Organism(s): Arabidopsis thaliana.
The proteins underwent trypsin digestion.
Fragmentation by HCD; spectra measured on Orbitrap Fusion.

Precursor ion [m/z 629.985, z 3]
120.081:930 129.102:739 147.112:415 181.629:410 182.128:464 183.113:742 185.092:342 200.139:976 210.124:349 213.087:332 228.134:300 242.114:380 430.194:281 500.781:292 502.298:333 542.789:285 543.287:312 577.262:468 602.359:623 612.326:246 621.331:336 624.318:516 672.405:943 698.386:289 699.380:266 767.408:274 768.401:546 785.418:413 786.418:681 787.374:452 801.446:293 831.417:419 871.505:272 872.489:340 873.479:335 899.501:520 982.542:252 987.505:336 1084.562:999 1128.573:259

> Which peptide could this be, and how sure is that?
QVFGDKEPDAEGLNQLK, probability 0.99

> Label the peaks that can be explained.
Imm-F 120.081
y1-H2O 129.102
y1 147.112
int PD-CO 185.092
a2 200.139
b2-H2O 210.124
int PD 213.087
b2 228.134
int GDKE 430.194
y4 502.298
y10(2+) 542.789
y10(2+) isotope 543.287
y6 672.405
y7 801.446
y8 872.489
y9 987.505
y10 1084.562

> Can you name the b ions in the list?
b2.

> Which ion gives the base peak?
The peak at m/z 1084.562 comes from y10, that is, the last 10 residues (PDAEGLNQLK), charge 1+.

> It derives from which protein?
Cytochrome P450 72A11 (CYP72A11, Q9LUC9), residues 354 to 370; number of other genes with the same peptide: 10.

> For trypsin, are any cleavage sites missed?
missed=1; after K6.